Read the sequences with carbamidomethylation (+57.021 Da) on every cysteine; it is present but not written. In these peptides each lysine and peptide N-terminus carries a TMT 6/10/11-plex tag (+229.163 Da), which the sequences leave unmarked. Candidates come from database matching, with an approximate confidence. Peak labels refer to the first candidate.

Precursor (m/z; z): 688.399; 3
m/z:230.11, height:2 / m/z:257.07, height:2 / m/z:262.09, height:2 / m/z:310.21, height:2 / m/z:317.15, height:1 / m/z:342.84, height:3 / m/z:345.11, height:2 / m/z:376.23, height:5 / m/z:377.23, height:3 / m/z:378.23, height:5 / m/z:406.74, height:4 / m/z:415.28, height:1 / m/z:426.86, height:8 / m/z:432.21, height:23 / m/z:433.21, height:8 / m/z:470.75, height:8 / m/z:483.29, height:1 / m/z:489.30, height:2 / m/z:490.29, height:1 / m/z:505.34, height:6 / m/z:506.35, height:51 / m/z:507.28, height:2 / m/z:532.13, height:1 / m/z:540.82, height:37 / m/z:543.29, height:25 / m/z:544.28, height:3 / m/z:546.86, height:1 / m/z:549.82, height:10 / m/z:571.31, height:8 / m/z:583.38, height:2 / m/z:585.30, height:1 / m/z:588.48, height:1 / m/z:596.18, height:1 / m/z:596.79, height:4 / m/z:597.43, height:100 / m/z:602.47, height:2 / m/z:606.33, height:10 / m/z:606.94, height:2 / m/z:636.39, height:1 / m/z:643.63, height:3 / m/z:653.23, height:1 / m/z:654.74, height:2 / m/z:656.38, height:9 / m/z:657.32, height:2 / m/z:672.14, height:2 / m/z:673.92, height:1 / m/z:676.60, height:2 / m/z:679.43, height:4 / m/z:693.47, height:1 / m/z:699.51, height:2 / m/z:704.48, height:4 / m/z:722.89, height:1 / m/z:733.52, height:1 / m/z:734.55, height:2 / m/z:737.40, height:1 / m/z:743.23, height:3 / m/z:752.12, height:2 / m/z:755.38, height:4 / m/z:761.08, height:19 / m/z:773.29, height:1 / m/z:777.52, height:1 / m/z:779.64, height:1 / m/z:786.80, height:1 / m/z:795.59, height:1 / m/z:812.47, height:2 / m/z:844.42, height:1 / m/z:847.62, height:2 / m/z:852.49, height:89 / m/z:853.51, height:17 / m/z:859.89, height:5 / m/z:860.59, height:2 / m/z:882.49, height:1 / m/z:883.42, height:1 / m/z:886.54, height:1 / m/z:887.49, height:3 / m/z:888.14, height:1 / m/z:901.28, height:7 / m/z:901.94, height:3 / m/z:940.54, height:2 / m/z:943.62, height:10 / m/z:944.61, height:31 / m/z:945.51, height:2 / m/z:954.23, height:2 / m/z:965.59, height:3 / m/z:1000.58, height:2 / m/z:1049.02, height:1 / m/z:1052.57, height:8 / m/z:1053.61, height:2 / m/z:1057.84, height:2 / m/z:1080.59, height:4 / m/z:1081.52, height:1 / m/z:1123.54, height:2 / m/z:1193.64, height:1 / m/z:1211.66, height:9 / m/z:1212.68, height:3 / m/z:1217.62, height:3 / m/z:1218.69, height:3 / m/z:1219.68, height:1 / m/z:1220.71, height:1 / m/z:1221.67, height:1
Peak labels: 597.43 is b12-H2O++, 852.49 is y8, 506.35 is b10++, 540.82 is b11-H2O++, 944.61 is b19++, 543.29 is y5, 761.08 is b15++, 853.51 is y8 isotope, 549.82 is b11++, 606.33 is b12++, 1211.66 is b12, 656.38 is y6, 571.31 is b5, 426.86 is y8++, 1052.57 is y10, 1080.59 is b11-H2O, 704.48 is b14++, 887.49 is b18++, 965.59 is y9, 544.28 is y5 isotope, 1212.68 is b12 isotope, 1123.54 is y11, 1053.61 is y10 isotope, 657.32 is y6 isotope, 1081.52 is b11-H2O isotope
Matches:
- AAGAAIAGQASLPVLPGVDR, 0.99
PTMs: only the fixed ones | Molecular formula: C88[13C]4H156N25[15N]O27 | Calculated monoisotopic mass: 2062.1738 Da | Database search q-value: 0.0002 | Protein match: POZ-, AT hook-, and zinc finger-containing protein 1 (PATZ1, Q9HBE1) | Location: 215-234 | Protein's organism: Homo sapiens | Precursor neutral mass: 2062.175 Da | Order not fixed by the main ion series: A1-A5, I6-Q9, P13-V14, P16-V18

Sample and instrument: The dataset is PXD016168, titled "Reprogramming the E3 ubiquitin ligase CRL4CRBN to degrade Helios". The sample derives from Homo sapiens. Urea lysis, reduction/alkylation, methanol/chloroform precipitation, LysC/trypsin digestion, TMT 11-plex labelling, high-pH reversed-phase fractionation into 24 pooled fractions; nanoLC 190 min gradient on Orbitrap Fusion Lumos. Sample details: run type: fraction series; strain: Jurkat; material: cells; health: T-cell acute lymphoblastic leukemia cell line; time: 4 hours; tmt channels: vehicle (DMSO) x3, ALV1 1 µM, ALV2 1 µM; fraction: 4. Cleavage enzyme: trypsin. MS2 spectra: CID, acquired on Orbitrap Fusion Lumos. Fragment m/z values are accurate only to about 0.5.